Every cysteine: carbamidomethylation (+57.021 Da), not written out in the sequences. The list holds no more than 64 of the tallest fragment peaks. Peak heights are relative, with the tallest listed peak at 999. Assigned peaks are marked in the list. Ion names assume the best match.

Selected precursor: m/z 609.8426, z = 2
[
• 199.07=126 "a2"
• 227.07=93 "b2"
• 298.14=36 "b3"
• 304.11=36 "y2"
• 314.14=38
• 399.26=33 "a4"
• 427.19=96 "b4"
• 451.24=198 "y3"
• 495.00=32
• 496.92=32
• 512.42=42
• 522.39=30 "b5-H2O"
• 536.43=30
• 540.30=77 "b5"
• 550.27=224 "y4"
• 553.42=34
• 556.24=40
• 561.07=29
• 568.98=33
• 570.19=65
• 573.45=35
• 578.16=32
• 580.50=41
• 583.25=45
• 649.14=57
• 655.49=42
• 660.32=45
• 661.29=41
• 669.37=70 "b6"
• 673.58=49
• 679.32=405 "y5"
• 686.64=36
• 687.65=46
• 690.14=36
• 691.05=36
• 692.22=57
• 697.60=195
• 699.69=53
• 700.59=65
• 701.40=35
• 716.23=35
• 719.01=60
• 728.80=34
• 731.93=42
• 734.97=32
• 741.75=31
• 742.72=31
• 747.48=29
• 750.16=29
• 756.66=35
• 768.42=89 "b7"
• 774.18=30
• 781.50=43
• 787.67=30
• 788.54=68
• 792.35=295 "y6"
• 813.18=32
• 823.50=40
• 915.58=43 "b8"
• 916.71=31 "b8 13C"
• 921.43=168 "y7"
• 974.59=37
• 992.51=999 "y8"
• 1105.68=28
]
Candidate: IIAELEVFER (near certain)
Mods: none; Calculated mass: 1217.6656 Da; Residues whose order the peaks leave open: E9-R10

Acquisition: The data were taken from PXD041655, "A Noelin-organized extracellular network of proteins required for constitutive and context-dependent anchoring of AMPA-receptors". The study's record names Mus musculus and Rattus norvegicus. Sample details: method: Orbitrap Elite, nanoLC-MS/MS, CID top-10, positive; genotype: Noelin-1 knockout; treatment: affinity purification with anti-Noelin-1 antibody (commercial). Enzyme: trypsin. Peptides were fragmented with CID. MS2 resolution: low (0.5 m/z tolerance).